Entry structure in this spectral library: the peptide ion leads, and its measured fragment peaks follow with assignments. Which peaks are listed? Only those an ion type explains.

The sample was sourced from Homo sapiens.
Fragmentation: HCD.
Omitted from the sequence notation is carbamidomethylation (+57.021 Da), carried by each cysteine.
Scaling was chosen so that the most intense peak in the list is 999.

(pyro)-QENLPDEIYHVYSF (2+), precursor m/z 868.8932
{120.081, 59} F immonium; {136.076, 57} Y immonium; {166.086, 121} y_1; {213.087, 54} a_2; {237.134, 42} int(HV); {241.082, 132} b_2; {253.118, 189} y_2; {301.129, 60} int(YH);
{327.128, 45} a_3; {337.114, 39} b_3-H2O; {342.128, 140} int(PDE); {355.124, 999} b_3; {400.197, 97} int(YHV); {440.215, 127} a_4; {455.214, 62} int(LPDE); {468.210, 109} b_4;
{513.282, 35} int(IYHV); {618.275, 46} int(PDEIY); {635.294, 54} y_10^2+; {652.307, 91} y_5; {755.334, 221} int(PDEIYH); {815.373, 48} y_6; {1222.548, 58} b_10; {1251.573, 34} y_10-H2O;
{1269.578, 290} y_10; {1321.611, 68} b_11; {1484.670, 59} b_12
Chance of being right: 0.99

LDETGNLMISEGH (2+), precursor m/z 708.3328
{110.072, 258} H immonium; {156.077, 528} y_1; {201.124, 575} a_2; {213.100, 407} y_2; {228.135, 211} int(NL); {229.120, 976} b_2; {245.079, 282} int(DE); {245.132, 205} int(LM);
{342.142, 233} y_3; {358.161, 241} b_3; {429.176, 999} y_4; {542.258, 644} y_5; {673.299, 951} y_6; {786.381, 415} y_7; {900.436, 129} y_8; {957.449, 685} y_9;
{1058.505, 372} y_10
Chance of being right: 0.99